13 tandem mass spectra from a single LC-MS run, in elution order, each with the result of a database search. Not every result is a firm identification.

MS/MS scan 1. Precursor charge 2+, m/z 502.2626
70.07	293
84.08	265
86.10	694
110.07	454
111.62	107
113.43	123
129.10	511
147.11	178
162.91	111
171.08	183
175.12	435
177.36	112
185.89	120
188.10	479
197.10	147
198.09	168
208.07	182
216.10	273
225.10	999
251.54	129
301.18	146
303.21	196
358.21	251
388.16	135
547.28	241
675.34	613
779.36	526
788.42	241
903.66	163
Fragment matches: 175.12 (y1 +R) | 303.21 (y2 +K) | 547.28 (y4 +DE) | 675.34 (y5 +Q) | 788.42 (y6 +L) | 216.10 (b2 +NT) | 198.09 (b2-H2O) | 188.10 (a2) | 301.18 (a3) | 84.08 (imm K-NH3) | 86.10 (imm L/I)
Peptide call: NTLQDEKR (0.90)

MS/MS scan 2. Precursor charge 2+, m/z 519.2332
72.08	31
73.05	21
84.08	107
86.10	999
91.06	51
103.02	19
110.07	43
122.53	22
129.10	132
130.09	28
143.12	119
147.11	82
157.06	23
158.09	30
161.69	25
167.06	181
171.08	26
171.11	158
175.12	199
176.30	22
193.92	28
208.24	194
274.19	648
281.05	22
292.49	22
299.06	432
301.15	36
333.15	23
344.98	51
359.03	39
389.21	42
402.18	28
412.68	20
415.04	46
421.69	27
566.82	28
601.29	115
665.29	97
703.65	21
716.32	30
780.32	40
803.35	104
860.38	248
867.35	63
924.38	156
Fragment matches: 175.12 (y1 +R) | 274.19 (y2 +V) | 389.21 (y3 +D) | 665.29 (y5 +M(ox)E) | 333.15 (y5++) | 780.32 (y6 +D) | 867.35 (y7 +S) | 924.38 (y8 +G) | 171.11 (b2 +LG) | 158.09 (y1-NH3) | 601.29 (y5-CH4SO) | 301.15 (y5-CH4SO++) | 716.32 (y6-CH4SO) | 803.35 (y7-CH4SO) | 860.38 (y8-CH4SO) | 143.12 (a2) | 72.08 (imm V) | 86.10 (imm L/I)
Peptide call: LGSDM(ox)EDVR (0.99)

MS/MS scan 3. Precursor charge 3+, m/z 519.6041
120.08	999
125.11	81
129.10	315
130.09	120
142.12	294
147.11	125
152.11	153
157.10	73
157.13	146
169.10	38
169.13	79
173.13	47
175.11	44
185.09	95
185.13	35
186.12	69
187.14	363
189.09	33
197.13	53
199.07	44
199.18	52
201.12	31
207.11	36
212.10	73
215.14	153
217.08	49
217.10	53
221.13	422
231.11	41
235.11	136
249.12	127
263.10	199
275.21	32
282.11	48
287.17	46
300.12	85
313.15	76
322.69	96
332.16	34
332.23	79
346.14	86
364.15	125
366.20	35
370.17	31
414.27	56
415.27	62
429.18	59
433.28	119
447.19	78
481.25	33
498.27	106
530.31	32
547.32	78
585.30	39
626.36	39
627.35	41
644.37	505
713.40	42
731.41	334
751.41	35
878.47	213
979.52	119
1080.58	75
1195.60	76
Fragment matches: none made
Peptide call: no peptide assigned

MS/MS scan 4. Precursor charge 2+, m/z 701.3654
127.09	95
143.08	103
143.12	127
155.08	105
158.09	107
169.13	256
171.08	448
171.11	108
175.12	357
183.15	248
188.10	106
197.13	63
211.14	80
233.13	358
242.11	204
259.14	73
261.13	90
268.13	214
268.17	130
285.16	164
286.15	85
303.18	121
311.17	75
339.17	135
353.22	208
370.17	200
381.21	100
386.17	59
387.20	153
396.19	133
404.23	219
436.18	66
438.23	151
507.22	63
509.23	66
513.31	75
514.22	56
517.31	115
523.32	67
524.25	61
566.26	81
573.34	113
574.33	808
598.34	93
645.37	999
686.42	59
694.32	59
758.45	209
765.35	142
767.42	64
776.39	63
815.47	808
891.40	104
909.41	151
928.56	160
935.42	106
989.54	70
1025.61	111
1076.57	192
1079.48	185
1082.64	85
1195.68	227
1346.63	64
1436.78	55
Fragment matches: none made
Peptide call: no reliable match

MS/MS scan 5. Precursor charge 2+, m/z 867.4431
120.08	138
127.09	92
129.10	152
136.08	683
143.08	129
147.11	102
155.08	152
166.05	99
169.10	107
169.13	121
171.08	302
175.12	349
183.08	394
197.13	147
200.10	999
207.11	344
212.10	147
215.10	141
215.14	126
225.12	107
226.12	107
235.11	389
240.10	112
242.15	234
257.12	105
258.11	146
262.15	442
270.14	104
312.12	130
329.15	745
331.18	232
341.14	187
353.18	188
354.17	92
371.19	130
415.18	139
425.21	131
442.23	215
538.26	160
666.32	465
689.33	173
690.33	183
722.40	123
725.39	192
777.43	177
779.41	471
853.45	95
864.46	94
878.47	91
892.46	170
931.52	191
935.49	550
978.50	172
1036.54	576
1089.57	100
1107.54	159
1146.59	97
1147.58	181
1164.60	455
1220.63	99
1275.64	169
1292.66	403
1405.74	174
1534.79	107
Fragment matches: 175.12 (y1 +R) | 262.15 (y2 +S) | 538.26 (y4 +FE) | 666.32 (y6 +GA) | 779.41 (y7 +L) | 878.47 (y8 +V) | 935.49 (y9 +G) | 1036.54 (y10 +T) | 1164.60 (y11 +Q) | 1292.66 (y12 +Q) | 1405.74 (y13 +L) | 1534.79 (y14 +E) | 200.10 (b2 +AQ) | 329.15 (b3 +E) | 442.23 (b4 +L) | 1146.59 (y11-H2O) | 1147.58 (y11-NH3) | 1275.64 (y12-NH3) | 183.08 (b2-NH3) | 312.12 (b3-NH3) | 240.10 (int(QE-H2O)) | 242.15 (int(LQ)) | 257.12 (int(QQ)) | 258.11 (int(QE)) | 353.18 (int(QEL-H2O)) | 371.19 (int(QEL)) | 120.08 (imm F)
Peptide call: AQELQQTGVLGAFESR (0.99)

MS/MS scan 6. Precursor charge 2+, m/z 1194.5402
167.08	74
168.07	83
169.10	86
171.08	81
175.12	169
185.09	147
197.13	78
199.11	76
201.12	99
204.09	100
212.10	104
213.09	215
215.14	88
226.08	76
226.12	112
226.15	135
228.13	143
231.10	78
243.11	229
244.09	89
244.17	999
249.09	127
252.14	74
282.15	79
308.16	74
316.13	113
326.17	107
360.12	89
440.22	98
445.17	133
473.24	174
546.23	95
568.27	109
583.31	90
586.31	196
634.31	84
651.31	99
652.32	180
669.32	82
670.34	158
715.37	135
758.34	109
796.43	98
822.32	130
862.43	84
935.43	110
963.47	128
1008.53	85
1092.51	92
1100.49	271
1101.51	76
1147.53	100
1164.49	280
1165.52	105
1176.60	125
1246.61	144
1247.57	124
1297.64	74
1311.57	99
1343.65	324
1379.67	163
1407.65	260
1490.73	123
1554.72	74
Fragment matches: 244.17 (y2 +PK) | 473.24 (y4 +ND) | 586.31 (y5 +I) | 715.37 (y6 +E) | 862.43 (y7 +F) | 963.47 (y8 +T) | 1092.51 (y9 +E) | 1407.65 (y12 +PAM(ox)) | 1554.72 (y13 +F) | 231.10 (b2 +ET) | 226.15 (y2-H2O) | 1343.65 (y12-CH4SO) | 213.09 (b2-H2O) | 326.17 (b3-H2O) | 440.22 (b4-H2O) | 568.27 (b5-H2O) | 669.32 (b6-H2O) | 316.13 (int(PAM(ox))) | 445.17 (int(PAM(ox)E))
Peptide call: ETINQTM(ox)FPAM(ox)ETFEINDPK (0.99)

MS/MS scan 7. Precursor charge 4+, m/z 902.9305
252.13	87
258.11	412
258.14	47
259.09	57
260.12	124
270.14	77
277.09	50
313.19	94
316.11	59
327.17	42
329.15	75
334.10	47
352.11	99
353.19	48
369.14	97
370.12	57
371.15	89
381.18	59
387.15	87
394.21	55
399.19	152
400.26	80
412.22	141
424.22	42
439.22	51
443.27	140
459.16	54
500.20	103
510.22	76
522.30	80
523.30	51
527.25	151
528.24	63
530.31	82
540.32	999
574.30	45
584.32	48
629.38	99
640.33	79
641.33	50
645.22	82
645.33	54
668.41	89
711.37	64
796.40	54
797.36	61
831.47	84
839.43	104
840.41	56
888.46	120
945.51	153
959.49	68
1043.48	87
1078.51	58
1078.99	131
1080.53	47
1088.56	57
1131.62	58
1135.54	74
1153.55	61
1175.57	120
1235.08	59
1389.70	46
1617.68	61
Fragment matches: none made
Peptide call: no peptide assigned
Several fragments fit a peptide of similar m/z: ADEVTLSEAGSVAGAAEAR (2+, m/z 902.42): 316.11 (b3) | 574.30 (y6) | 645.33 (y7) | 959.49 (y11) | 1175.57 (y13) | 1389.70 (y15)

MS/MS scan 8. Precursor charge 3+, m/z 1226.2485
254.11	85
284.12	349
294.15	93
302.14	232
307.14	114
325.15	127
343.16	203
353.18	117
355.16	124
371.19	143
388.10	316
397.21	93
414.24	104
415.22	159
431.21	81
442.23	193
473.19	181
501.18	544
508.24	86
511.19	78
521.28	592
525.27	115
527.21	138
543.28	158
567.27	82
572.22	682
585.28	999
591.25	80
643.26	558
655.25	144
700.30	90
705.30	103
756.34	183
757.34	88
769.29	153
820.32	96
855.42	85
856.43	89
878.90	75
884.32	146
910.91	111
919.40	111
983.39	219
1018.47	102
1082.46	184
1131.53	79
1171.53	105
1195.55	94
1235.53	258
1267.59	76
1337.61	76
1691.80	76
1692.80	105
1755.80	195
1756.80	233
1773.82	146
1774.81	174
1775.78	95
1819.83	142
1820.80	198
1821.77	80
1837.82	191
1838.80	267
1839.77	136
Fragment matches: none made
Peptide call: unassigned
Several fragments fit a peptide of similar m/z: ATELQLEATQDLTPSSAVPQEGDM(ox)FLSVDPGHM(ox)K (3+, m/z 1225.57): 294.15 (y2) | 302.14 (b3) | 415.22 (b4) | 431.21 (y3) | 543.28 (b5) | 585.28 (y5) | 700.30 (y6)

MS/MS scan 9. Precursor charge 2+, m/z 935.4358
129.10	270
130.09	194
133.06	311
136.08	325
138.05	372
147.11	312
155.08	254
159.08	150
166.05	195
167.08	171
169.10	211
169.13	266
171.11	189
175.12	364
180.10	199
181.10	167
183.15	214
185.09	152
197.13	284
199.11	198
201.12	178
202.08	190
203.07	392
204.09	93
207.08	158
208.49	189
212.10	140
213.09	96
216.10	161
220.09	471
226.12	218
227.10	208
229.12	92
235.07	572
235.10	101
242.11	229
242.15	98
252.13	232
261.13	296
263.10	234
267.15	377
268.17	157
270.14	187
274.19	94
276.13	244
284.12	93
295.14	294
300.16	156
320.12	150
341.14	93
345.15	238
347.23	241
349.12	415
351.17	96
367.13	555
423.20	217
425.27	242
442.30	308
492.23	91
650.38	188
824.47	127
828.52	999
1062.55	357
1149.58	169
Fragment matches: 147.11 (y1 +K) | 347.23 (y3 +SL) | 650.38 (y6 +FGV) | 1062.55 (y10) | 1149.58 (y11 +S) | 155.08 (b2 +GP) | 242.11 (b3 +S) | 129.10 (y1-H2O) | 130.09 (y1-NH3)
Peptide call: GPSFNM(ox)ASPEADFGVSLK (0.90)

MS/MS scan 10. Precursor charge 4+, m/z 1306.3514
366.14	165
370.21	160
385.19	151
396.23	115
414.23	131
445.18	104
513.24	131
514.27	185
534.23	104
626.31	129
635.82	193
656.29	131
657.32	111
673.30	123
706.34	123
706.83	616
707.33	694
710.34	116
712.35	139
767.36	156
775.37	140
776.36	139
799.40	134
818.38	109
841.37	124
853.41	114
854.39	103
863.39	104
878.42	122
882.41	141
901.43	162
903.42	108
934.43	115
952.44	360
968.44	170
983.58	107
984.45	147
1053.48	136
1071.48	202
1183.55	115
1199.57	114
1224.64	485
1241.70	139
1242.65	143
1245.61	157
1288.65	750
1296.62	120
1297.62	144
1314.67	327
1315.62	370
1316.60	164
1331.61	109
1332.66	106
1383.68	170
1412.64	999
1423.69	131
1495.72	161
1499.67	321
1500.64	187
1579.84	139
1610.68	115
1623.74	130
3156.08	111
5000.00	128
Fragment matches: none made
Peptide call: unidentified

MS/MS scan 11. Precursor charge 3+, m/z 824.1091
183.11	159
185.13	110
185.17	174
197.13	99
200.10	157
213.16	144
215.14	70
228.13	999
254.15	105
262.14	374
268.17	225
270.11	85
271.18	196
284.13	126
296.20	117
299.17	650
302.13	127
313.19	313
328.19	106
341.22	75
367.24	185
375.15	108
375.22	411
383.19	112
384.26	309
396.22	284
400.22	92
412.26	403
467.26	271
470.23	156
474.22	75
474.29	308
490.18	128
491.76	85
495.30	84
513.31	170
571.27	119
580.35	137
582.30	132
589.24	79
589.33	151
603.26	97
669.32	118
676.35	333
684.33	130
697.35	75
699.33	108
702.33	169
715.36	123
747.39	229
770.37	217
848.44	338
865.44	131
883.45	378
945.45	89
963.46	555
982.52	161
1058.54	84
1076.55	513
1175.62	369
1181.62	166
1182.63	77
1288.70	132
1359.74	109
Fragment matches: none made
Peptide call: no peptide assigned
Several fragments fit a peptide of similar m/z: GVAALTSDPAVQAIVLDTASDVLDK (3+, m/z 823.77): 228.13 (b3) | 262.14 (y2) | 299.17 (b4) | 375.22 (y3) | 412.26 (b5) | 474.29 (y4) | 676.35 (y6) | 715.36 (b8) | 747.39 (y7) | 848.44 (y8) | 883.45 (b10) | 963.46 (y9) | 982.52 (b11) | 1076.55 (y10) | 1175.62 (y11) | 1181.62 (b13) | 1288.70 (y12) | 1359.74 (y13)

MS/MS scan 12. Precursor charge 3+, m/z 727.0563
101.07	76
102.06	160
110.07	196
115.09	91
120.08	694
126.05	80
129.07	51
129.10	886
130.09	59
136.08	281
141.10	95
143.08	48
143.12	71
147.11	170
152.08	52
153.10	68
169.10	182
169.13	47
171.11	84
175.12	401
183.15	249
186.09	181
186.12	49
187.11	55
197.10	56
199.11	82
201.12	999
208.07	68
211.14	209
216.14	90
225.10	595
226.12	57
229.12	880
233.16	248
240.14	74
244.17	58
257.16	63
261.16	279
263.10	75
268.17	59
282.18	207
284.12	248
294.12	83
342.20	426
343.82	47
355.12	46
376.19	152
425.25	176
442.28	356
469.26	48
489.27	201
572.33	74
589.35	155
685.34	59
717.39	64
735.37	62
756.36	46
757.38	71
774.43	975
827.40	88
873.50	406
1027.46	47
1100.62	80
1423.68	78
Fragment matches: 175.12 (y1 +R) | 442.28 (y4 +PAV) | 589.35 (y5 +F) | 774.43 (y7 +GQ) | 873.50 (y8 +V) | 1100.62 (y10 +NL) | 229.12 (b2 +DI) | 342.20 (b3 +L) | 489.27 (b4 +F) | 257.16 (y2-NH3) | 425.25 (y4-NH3) | 572.33 (y5-NH3) | 201.12 (a2) | 141.10 (int(PA-CO)) | 143.12 (int(AV-CO)) | 169.10 (int(PA)) | 171.11 (int(AV)) | 186.09 (int(AN)) | 233.16 (int(LF-CO)) | 261.16 (int(LF)) | 263.10 (int(FD)) | 268.17 (int(PAV)) | 376.19 (int(LFD)) | 101.07 (imm Q) | 120.08 (imm F)
Peptide call: DILFLFDGSANLVGQFPAVR (0.90)

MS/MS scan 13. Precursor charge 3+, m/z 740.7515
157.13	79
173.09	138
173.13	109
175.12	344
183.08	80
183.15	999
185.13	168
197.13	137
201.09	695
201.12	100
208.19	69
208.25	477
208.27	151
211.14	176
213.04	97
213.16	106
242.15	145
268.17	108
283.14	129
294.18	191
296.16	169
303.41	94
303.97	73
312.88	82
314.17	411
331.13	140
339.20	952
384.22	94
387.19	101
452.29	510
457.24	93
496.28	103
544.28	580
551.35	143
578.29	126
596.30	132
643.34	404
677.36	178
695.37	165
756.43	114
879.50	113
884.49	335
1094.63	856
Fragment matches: none made
Peptide call: unknown

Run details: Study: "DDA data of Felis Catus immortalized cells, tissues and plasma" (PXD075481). The sample was prepared from Felis catus. Experimental condition: material: brain tissue; health: healthy. Protease used: trypsin. Measured on Q Exactive HF (HCD).